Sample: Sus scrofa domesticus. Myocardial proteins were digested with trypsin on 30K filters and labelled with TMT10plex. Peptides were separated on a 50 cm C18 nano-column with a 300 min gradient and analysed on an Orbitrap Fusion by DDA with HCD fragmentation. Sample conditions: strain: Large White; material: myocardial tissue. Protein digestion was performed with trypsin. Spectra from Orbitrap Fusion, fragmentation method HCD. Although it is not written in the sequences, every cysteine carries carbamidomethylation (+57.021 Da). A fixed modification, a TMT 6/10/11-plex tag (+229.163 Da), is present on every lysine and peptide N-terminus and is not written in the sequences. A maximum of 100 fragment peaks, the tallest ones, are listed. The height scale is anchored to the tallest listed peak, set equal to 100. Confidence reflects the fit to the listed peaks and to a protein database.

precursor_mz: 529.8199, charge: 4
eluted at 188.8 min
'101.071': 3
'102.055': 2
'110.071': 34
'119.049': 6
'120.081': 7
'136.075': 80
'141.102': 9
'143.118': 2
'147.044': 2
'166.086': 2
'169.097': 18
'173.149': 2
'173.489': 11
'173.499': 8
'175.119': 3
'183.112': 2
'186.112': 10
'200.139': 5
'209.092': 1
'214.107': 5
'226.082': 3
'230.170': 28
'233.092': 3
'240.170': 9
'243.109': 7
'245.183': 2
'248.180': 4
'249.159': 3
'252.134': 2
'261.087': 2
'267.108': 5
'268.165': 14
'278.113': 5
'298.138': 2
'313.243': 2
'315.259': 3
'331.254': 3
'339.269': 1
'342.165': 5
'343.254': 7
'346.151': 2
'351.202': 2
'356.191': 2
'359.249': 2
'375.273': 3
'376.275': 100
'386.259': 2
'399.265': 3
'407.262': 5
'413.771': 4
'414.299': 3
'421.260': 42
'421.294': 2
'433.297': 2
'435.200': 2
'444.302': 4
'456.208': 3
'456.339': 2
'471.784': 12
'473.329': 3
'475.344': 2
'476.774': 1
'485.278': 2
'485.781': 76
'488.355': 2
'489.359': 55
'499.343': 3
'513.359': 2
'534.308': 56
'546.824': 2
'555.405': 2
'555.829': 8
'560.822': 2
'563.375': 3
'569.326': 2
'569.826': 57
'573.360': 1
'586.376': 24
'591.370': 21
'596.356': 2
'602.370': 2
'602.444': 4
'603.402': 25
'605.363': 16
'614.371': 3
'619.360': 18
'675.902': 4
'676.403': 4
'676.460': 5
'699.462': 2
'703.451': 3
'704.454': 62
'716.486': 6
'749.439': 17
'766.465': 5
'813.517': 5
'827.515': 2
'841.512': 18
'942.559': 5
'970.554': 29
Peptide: LTFLHEPAVLYNLK - 99%
Intensity explained: 80%; Cleavages seen: 13 of 13; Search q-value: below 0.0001; Order taken from the database: none
Peaks accounted for:
m/z 102.055: immonium E
m/z 110.071: immonium H
m/z 120.081: immonium F
m/z 136.075: immonium Y
m/z 141.102: PA-CO internal
m/z 169.097: PA internal
m/z 230.170: whole tag
m/z 245.183: y2 2+
m/z 267.108: HE internal
m/z 268.165: PAV internal
m/z 278.113: YN internal
m/z 298.138: EPA internal
m/z 315.259: a1
m/z 343.254: b1
m/z 359.249: y1-NH3
m/z 376.275: y1
m/z 421.260: b5 2+
m/z 435.200: HEPA internal
m/z 444.302: b2
m/z 476.774: b6-H2O 2+
m/z 485.781: b6 2+
m/z 489.359: y2
m/z 534.308: b7 2+
m/z 560.822: b8-H2O 2+
m/z 563.375: a3
m/z 569.826: b8 2+
m/z 573.360: b3-H2O
m/z 586.376: y3-NH3
m/z 591.370: b3
m/z 603.402: y3
m/z 619.360: b9 2+
m/z 675.902: b10 2+
m/z 676.403: b10 2+ isotope
m/z 676.460: a4
m/z 704.454: b4
m/z 749.439: y4-NH3
m/z 766.465: y4
m/z 813.517: a5
m/z 841.512: b5
m/z 942.559: a6
m/z 970.554: b6